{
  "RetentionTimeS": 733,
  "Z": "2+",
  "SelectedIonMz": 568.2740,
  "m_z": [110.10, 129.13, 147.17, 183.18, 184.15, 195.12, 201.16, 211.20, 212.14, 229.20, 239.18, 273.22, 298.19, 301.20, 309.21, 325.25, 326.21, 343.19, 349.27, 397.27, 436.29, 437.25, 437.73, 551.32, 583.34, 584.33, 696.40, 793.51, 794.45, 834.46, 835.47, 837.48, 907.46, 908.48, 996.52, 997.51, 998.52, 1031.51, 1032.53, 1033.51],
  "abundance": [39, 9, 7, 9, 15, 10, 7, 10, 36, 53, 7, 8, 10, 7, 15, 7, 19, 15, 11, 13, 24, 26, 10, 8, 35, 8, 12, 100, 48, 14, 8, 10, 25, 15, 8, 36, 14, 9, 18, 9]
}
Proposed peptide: NNNPIFSSDK
P(correct): 0.99
Molecular formula: C48H74N14O18
Calculated monoisotopic mass: 1134.5306 Da
Precursor mass error: +2.5 ppm
Matched intensity: 61%
Bonds covered: 7 of 9
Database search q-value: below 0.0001
Protein match: Zn-dependent hydrolase of the beta-lactamase fold-like protein (Nmar_0163, A9A1T8)
Location: 276-285
Peaks accounted for: 129.13: y1-H2O+, 147.17: y1+, 201.16: a2+, 211.20: b2-H2O+, 212.14: b2-NH3+, 229.20: b2+, 325.25: b3-H2O+, 326.21: b3-NH3+, 343.19: b3+, 349.27: y3+, 397.27: y7++, 436.29: y4+, 583.34: y5+, 584.33: y5+ 13C, 696.40: y6+, 793.51: y7+, 794.45: y7+ 13C, 907.46: y8+, 908.48: y8+ 13C

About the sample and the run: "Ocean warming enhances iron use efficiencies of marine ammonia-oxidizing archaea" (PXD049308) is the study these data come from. The sample was prepared from Nitrosopumilus maritimus SCM1. Sample details: strain: SCM1; material: whole cells; medium: trace metal clean medium with 1 mM ammonia. Enzymatic digestion was performed using trypsin. Acquisition was done on Orbitrap Fusion. Fragment m/z values are accurate only to about 0.5.